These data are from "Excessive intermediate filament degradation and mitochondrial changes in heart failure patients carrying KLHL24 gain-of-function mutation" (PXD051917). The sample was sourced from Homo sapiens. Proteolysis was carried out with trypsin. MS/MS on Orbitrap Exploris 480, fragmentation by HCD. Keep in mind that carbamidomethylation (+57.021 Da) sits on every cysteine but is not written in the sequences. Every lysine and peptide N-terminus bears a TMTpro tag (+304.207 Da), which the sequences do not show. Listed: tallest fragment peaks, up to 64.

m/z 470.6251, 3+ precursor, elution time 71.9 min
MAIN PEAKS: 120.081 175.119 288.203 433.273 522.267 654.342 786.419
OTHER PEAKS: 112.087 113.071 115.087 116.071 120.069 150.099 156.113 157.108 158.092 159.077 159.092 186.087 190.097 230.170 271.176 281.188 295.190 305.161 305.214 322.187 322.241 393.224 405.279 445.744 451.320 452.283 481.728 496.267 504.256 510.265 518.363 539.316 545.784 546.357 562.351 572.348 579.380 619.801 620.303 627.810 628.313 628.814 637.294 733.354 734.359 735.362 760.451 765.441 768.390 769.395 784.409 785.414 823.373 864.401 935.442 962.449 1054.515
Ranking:
* QLVDAQK [good, 90%]
Formula: C50[13C]14H110N12[15N]4O18; Calculated monoisotopic mass: 1408.8535 Da; Mass error: -0.0 ppm; Backbone bonds with an ion: 6 of 6; Protein's organism: Homo sapiens; Observed mass: 1408.853 Da; Order not fixed by the main ion series: none
Ions assigned:
whole tag: 305.214
a1: 405.279
b1: 433.273
y1: 451.320
a2: 518.363
b2: 546.357
y2-NH3: 562.351
y2: 579.380
b4: 760.451
y4: 765.441
Likely interfering peptide: QRWDEAFR (3+), giving y1 175.119, y2 322.187, y3 393.224, y4 522.267, y5 637.294, y6 823.373